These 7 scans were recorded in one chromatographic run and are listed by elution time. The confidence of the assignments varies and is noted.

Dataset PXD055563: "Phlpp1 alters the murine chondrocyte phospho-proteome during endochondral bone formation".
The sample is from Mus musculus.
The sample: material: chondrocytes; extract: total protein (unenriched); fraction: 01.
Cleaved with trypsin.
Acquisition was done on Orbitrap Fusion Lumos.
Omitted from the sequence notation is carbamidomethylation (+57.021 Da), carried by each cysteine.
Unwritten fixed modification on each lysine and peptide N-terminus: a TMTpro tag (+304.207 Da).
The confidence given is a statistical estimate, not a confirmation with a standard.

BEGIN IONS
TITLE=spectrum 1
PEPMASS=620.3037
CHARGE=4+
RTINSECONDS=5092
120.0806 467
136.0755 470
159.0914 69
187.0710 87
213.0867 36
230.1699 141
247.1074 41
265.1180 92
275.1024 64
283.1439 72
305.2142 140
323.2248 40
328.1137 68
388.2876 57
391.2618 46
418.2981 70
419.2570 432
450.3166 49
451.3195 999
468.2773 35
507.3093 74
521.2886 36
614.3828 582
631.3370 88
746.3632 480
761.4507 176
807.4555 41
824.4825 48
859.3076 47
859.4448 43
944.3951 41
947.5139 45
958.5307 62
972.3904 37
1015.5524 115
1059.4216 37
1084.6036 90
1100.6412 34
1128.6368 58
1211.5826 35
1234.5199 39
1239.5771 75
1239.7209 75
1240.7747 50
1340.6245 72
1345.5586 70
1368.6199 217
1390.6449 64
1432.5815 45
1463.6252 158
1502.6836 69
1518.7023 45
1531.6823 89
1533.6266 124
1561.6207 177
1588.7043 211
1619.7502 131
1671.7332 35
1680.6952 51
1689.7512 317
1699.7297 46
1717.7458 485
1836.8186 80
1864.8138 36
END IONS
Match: NPDDITQEEYGEFYK, carrying a sodium ion in place of a proton (+21.982 Da) at an undetermined site, very likely, 90%
From protein: Heat shock protein HSP 90-beta (Hsp90ab1, P11499) | Measured neutral mass: 2477.186 Da
Interpreted peaks: Imm-F = 120.08 | Imm-Y = 136.08 | internal-GE = 187.07 | internal-PD = 213.09 | intact tag = 305.21 | internal-PDD = 328.11 | a1 = 391.26 | b1 = 419.26 | y1 = 451.32 | y2 = 614.38 | b3 = 631.34 | b4 = 746.36 | y3 = 761.45 | b5 = 859.44 | y5 = 947.51 | a8 = 1211.58 | b8 = 1239.58 | a9 = 1340.62 | b9 = 1368.62 | y8 = 1390.64 | y9 = 1518.70 | b10 = 1531.68 | b11 = 1588.70 | y10 = 1619.75 | a12 = 1689.75 | b12-H2O = 1699.73 | b12 = 1717.75 | a13 = 1836.82 | b13 = 1864.81

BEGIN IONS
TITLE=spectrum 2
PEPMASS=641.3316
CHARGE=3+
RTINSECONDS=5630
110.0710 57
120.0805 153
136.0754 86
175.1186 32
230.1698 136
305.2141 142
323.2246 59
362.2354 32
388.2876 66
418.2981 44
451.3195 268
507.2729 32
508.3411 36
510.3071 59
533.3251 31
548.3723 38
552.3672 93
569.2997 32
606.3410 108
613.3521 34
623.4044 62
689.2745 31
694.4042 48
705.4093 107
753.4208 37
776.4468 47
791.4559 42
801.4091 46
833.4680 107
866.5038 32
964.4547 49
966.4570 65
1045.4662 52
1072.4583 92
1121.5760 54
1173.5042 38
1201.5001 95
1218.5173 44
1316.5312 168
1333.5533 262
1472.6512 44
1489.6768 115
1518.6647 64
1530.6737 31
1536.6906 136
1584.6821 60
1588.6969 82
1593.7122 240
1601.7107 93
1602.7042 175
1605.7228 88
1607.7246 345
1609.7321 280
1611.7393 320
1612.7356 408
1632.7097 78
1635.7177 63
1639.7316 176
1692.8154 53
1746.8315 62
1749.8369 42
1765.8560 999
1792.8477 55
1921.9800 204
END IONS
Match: GYFEYIEENK with a sodium ion in place of a proton (+21.982 Da); the site is not settled, toss-up, 40%
Measured neutral mass: 1920.973 Da
Interpreted peaks: Imm-F = 120.08 | Imm-Y = 136.08 | intact tag = 305.21 | b1 = 362.24 | y1 = 451.32 | y3 = 694.40 | b4 = 801.41 | y6 = 1121.58 | prec = 1921.98

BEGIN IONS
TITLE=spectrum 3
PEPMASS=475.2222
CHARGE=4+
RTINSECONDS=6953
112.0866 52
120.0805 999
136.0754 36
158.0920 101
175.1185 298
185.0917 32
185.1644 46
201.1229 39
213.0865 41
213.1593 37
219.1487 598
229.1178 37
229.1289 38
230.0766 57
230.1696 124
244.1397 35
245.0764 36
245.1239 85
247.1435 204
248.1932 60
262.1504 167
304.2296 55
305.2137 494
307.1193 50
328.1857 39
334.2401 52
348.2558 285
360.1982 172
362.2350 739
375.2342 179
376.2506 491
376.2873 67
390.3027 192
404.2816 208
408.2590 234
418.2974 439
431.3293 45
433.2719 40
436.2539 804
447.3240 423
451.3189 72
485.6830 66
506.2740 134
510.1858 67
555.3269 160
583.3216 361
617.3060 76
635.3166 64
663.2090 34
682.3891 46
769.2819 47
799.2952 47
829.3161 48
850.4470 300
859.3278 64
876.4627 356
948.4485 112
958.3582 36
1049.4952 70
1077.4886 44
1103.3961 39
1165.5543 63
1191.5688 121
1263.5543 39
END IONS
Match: MFVLDEADEMLSR plus a calcium ion in place of two protons (+37.947 Da), site not determined, very likely, 90%
Measured neutral mass: 1896.860 Da
Interpreted peaks: Imm-R-NH3 = 112.09 | Imm-F = 120.08 | y1-NH3 = 158.09 | y1 = 175.12 | y2-H2O = 244.14 | y2-NH3 = 245.12 | y2 = 262.15 | intact tag = 305.21 | y3 = 375.23 | a1 = 408.26 | b1 = 436.25 | y4 = 506.27 | a2 = 555.33 | b2 = 583.32 | y5-H2O = 617.31 | y5 = 635.32 | b3 = 682.39 | b5 = 948.45 | a6 = 1049.50 | b6 = 1077.49 | y9 = 1103.40 | b8 = 1263.55

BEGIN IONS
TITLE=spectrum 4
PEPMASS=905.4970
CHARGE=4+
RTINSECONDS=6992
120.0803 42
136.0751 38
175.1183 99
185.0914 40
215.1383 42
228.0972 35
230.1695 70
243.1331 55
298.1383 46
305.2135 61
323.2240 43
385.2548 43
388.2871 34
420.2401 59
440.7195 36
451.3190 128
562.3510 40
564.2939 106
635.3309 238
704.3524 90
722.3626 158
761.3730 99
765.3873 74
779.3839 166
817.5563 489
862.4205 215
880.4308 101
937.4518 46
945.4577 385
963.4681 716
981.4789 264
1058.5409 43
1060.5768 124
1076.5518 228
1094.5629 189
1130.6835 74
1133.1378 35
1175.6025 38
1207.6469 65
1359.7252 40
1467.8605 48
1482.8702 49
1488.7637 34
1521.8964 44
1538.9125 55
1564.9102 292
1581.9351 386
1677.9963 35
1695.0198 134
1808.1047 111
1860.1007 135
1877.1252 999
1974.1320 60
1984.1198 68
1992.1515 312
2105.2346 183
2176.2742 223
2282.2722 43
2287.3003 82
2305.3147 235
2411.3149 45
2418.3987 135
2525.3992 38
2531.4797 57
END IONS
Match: unknown
Measured neutral mass: 3617.959 Da

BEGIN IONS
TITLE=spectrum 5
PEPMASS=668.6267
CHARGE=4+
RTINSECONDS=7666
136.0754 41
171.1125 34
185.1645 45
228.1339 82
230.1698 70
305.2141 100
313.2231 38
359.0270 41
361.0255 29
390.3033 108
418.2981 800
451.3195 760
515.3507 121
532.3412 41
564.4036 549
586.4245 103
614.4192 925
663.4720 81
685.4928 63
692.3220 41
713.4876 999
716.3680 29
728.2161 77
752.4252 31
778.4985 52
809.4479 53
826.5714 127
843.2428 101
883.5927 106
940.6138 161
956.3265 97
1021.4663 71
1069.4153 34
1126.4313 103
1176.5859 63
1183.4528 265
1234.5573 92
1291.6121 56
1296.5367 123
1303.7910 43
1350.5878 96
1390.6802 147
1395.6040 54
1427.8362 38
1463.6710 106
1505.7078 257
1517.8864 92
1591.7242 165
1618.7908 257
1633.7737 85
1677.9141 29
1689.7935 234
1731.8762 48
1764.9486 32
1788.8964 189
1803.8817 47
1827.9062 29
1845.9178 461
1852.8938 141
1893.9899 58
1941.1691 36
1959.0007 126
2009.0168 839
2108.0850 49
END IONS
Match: LPVVIGGLLDVDCSEDVIK + a sodium ion in place of a proton (+21.982 Da) (site open), very likely, 90%
Measured neutral mass: 2670.478 Da
Interpreted peaks: internal-IG = 171.11 | internal-IGG = 228.13 | intact tag = 305.21 | a1 = 390.30 | b1 = 418.30 | y1 = 451.32 | b2 = 515.35 | y2 = 564.40 | a3 = 586.42 | b3 = 614.42 | y3 = 663.47 | a4 = 685.49 | b4 = 713.49 | y4 = 778.50 | b5 = 826.57 | b6 = 883.59 | b7 = 940.61 | y8 = 1291.61 | y9 = 1390.68 | y10 = 1505.71 | b12 = 1517.89 | y11 = 1618.79 | b13 = 1677.91 | y12 = 1731.88 | b14 = 1764.95 | y13 = 1788.90 | y14-H2O = 1827.91 | y14 = 1845.92 | b15 = 1893.99 | y15 = 1959.00 | b16 = 2009.02 | b17 = 2108.09

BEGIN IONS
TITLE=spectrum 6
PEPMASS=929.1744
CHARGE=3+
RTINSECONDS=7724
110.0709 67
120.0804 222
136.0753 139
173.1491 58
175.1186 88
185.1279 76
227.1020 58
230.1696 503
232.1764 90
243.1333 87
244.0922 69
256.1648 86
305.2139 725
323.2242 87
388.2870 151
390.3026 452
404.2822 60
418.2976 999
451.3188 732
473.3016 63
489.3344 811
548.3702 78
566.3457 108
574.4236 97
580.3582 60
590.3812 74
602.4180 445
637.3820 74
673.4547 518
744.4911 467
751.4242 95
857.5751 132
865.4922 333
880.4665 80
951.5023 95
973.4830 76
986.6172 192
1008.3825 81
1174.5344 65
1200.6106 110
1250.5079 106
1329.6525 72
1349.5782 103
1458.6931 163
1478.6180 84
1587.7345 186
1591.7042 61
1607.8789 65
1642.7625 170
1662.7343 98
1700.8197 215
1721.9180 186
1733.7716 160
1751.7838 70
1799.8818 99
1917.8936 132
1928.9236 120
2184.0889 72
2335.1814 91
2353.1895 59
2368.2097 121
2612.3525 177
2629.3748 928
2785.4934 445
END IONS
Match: unassigned
Measured neutral mass: 2784.501 Da

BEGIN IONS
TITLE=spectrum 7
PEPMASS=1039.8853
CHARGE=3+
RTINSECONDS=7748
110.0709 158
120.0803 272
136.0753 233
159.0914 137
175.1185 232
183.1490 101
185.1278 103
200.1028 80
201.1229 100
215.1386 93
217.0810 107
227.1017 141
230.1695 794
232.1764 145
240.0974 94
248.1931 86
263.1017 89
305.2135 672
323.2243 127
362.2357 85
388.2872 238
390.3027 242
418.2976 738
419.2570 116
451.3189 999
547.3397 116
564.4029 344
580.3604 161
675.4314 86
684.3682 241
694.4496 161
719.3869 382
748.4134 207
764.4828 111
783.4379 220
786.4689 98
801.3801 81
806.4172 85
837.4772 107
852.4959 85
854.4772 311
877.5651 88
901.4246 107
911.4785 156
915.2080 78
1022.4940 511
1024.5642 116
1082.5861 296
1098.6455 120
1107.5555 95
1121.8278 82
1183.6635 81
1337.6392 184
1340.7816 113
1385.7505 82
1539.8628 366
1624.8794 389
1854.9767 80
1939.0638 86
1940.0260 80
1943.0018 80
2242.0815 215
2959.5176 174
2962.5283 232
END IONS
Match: LEGDSTDLSDQIAELQAQIAELK + a sodium ion in place of a proton (+21.982 Da) (site open), very likely, 90%
From protein: Myosin-9 (Myh9, Q8VDD5) | Measured neutral mass: 3116.634 Da
Interpreted peaks: intact tag = 305.21 | a1 = 390.30 | b1 = 418.30 | y1 = 451.32 | b2 = 547.34 | y2 = 564.40 | b4 = 719.39 | y4 = 786.47 | b5 = 806.42 | b7 = 1022.49 | y7 = 1098.65 | b10 = 1337.64 | y11 = 1539.86